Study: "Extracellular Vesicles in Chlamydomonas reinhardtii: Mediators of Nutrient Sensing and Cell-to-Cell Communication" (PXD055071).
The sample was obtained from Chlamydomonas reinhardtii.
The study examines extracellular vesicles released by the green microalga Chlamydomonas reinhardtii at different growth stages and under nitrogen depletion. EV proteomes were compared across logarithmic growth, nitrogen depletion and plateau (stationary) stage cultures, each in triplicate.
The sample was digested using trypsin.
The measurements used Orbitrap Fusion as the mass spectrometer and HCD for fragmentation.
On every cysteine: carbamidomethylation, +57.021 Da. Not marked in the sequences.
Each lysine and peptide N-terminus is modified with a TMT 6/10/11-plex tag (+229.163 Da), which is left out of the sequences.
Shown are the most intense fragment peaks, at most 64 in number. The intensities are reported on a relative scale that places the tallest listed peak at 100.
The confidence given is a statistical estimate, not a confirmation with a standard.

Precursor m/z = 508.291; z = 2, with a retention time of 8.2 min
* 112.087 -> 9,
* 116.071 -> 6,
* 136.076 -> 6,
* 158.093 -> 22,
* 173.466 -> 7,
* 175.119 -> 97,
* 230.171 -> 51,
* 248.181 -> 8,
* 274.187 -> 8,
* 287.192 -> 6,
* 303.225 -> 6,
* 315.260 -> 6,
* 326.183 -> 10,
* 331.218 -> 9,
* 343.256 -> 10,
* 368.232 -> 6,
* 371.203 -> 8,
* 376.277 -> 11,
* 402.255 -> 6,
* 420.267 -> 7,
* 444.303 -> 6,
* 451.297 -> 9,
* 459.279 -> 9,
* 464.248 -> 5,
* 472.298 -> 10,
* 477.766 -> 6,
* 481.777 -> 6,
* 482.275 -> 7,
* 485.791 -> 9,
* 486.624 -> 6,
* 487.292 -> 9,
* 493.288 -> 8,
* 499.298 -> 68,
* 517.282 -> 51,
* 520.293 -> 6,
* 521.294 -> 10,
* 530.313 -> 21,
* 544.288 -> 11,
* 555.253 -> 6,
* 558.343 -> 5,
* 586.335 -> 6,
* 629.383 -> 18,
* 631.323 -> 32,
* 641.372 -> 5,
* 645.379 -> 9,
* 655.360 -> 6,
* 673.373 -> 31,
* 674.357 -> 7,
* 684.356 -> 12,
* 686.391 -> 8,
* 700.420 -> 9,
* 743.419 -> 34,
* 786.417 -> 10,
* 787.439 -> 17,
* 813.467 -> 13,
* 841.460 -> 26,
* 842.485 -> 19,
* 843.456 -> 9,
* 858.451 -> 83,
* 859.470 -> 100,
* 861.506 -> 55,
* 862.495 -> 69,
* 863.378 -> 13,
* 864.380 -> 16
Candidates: {"LEGGSPAR": "95%"}
Mods: only the fixed ones | Formula: C40[13C]4H75N12[15N]O14 | Calculated monoisotopic mass: 1014.5661 Da | Matched intensity: 28% | Backbone bonds with an ion: 5 of 7 | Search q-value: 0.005 | Order taken from the database: P6-A7
Labelled peaks: 175.119 (y1), 544.288 (y6), 343.256 (b1), 472.298 (b2), 586.335 (b4), 673.373 (b5), 841.460 (b7), 158.093 (y1-NH3), 326.183 (y3-NH3), 655.360 (b5-H2O), 315.260 (a1), 444.303 (a2), 558.343 (a4), 645.379 (a5), 813.467 (a7), 112.087 (immonium R-NH3), 230.171 (intact tag)